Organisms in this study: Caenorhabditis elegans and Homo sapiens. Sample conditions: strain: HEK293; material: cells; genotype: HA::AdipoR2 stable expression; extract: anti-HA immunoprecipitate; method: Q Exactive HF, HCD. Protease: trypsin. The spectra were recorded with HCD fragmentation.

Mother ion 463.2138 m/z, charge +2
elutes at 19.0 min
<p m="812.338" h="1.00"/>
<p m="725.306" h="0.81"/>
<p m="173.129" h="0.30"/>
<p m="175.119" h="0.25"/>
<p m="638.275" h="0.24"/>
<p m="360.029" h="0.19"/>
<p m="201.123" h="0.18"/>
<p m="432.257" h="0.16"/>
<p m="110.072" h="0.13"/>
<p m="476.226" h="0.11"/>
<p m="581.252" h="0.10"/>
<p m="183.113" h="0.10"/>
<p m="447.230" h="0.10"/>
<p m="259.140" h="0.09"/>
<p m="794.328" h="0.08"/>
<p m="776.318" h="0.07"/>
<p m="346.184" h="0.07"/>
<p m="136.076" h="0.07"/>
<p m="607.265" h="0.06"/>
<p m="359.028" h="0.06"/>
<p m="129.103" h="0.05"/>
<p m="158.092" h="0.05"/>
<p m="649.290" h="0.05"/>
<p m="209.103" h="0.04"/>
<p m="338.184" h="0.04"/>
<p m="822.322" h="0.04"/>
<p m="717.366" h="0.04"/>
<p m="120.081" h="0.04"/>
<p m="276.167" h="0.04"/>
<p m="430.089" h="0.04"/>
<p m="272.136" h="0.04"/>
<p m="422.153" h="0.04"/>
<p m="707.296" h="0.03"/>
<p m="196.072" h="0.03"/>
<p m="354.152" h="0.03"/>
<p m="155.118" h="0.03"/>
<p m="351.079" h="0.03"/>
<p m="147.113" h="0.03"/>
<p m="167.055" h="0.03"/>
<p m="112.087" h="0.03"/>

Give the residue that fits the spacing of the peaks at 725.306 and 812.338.
The difference is 87.032, which corresponds to serine (S), residue mass 87.032.

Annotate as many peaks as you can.
175.12: y1 +R
276.17: y2 +T
432.26: y4 +GV
581.25: y5 +C[+45.9877]
638.28: y6 +G
725.31: y7 +S
812.34: y8 +S
201.12: b2 +IS
158.09: y1-NH3
259.14: y2-NH3
707.30: y7-H2O
354.15: y7-H2O^2
794.33: y8-H2O
183.11: b2-H2O
173.13: a2
351.08: int SGC[+45.9877]G
112.09: imm(R-NH3)

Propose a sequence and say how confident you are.
ISSGC[+45.9877]GVTR
Conf.: 99%

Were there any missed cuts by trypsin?
The peptide contains none.

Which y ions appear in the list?
y1, y2, y4, y5, y6, y7 and y8.